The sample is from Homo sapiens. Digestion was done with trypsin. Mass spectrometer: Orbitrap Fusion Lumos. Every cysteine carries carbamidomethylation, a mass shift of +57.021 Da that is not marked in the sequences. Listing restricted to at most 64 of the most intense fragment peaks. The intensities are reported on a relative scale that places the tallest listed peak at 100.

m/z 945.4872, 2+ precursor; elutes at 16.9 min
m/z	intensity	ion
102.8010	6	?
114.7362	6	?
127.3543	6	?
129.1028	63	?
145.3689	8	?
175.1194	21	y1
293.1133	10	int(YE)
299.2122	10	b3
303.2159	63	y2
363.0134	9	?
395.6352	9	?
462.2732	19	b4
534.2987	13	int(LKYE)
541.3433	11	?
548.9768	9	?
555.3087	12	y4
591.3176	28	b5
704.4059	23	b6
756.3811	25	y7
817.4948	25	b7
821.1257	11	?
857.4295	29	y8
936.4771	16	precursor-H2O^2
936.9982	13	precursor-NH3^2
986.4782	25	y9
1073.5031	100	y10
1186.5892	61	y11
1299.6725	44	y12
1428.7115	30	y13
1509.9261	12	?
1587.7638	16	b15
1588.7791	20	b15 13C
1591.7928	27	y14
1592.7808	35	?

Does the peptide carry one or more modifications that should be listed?
No, nothing to report.

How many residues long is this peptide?
A total of 17 residues.

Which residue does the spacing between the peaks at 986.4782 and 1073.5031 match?
Delta = 87.0249; match: serine (S) (residue mass 87.0320).

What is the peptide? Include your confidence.
GLKYELISETGGSHDKR, 99%